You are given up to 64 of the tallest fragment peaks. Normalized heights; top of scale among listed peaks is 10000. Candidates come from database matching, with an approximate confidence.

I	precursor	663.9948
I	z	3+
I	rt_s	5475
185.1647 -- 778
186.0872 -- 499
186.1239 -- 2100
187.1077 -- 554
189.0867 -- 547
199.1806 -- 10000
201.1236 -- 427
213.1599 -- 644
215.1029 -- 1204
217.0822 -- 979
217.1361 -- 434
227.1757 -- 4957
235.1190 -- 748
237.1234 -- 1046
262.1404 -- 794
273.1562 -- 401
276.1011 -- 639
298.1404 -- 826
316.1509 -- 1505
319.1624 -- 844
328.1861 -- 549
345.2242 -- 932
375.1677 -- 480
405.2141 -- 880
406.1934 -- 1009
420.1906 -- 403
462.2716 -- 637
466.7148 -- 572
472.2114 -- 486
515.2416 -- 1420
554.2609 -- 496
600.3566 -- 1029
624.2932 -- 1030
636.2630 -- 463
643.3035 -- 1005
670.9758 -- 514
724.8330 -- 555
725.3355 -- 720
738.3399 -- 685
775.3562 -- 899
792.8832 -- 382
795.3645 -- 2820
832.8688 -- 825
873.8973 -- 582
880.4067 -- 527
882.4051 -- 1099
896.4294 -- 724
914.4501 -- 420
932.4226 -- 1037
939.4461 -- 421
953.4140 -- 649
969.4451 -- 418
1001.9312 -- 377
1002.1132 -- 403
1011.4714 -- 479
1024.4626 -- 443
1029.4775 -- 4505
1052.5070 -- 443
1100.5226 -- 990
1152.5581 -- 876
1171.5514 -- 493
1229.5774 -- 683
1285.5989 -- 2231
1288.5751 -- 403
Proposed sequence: IIVDTYGGAAPHGGGAFSGKD - very strong
Molecular formula: C88H132N24O29
Calculated monoisotopic mass: 1988.9592 Da
Mass error: +1.7 ppm
Intensity explained: 74%
Backbone bonds with an ion: 14 of 20
Source protein: S-adenosylmethionine synthase (metK, Q8KEG7)
Protein positions: 263-283
Species: Chlorobaculum tepidum
Measured neutral mass: 1988.963 Da
Specificity: one end was not made by the enzyme
Matched peaks:
262.1404 → y2
319.1624 → y3
406.1934 → y4
738.3399 → y8
795.3645 → y9
932.4226 → y10
466.7148 → y10^2
1029.4775 → y11
515.2416 → y11^2
1100.5226 → y12
1171.5514 → y13
1285.5989 → y15
643.3035 → y15^2
724.8330 → y16^2
775.3562 → y17^2
832.8688 → y18^2
882.4051 → y19^2
227.1757 → b2
1011.4714 → y11-H2O
873.8973 → y19-NH3^2
199.1806 → a2
185.1647 → IV-CO internal
186.0872 → GGA internal
186.1239 → GK internal
187.1077 → VD-CO internal
189.0867 → DT-CO internal
213.1599 → IV internal
215.1029 → VD internal
217.0822 → DT internal
235.1190 → PH internal
273.1562 → SGK internal
298.1404 → VDT-H2O internal
316.1509 → VDT internal
328.1861 → IVD internal
725.3355 → y16^2 isotope

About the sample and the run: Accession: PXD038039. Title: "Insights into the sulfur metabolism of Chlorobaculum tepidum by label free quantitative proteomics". Sample: Chlorobaculum tepidum TLS. Experimental condition: material: whole cell lysate; time: 40 hours post incubation. Enzyme used for proteolysis: trypsin. Ions fragmented via HCD.